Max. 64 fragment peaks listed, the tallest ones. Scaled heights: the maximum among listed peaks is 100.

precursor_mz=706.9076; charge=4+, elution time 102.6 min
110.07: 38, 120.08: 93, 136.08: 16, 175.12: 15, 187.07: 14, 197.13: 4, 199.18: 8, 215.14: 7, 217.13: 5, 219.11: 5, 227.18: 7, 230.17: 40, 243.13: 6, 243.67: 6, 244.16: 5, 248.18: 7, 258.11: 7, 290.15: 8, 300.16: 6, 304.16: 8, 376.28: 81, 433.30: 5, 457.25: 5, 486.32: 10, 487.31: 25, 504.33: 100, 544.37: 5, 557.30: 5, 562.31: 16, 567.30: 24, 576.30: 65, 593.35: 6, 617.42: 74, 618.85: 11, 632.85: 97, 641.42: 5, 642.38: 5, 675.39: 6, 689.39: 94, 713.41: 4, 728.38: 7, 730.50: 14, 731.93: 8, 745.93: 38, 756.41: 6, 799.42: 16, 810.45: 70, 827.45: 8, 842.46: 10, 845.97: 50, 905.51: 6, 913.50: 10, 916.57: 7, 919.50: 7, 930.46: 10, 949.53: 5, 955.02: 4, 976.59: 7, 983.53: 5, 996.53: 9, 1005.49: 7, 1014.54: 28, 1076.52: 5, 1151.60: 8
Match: [+229.1629]-GLNQAEATHLLIEAFAGEILQK[+229.1629] - near certain, 99%
PTMs: a TMT 6/10/11-plex tag on the N-terminus and a TMT 6/10/11-plex tag on K22
Calculated mass: 2823.5900 Da
Error: +4.0 ppm
Measured neutral mass: 2823.601 Da
Peak identities: 110.07 = imm H | 120.08 = imm F | 187.07 = internal GE | 199.18 = internal LL-28 | 215.14 = internal IE-28 | 219.11 = internal AF | 227.18 = internal LL | 230.17 = cleaved tag | 243.13 = internal IE | 244.16 = y2-17^2 | 258.11 = internal AGE | 300.16 = internal GEI | 376.28 = y1 | 486.32 = a3 | 487.31 = y2-17 | 504.33 = y2 | 567.30 = b9-18^2 | 576.30 = b9^2 | 617.42 = y3 | 632.85 = b10^2 | 642.38 = b4 | 689.39 = b11^2 | 713.41 = b5 | 730.50 = y4 | 745.93 = b12^2 | 810.45 = b13^2 | 842.46 = b6 | 845.97 = b14^2 | 913.50 = b7 | 916.57 = y6 | 919.50 = b15^2 | 955.02 = b16^2 | 983.53 = b17^2 | 996.53 = b8-18 | 1014.54 = b8 | 1151.60 = b9

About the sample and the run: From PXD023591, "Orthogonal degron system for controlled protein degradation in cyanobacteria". The biological material was derived from Synechococcus elongatus PCC 7942 = FACHB-805. Sample details: strain: PCC 7942; method: TMT labelling, nanoLC-MS/MS Q Exactive HF-X, HCD DDA; mixed conditions: uninduced, 2 h induced, 4 h induced degron system (3 replicates each). For digestion, trypsin was used.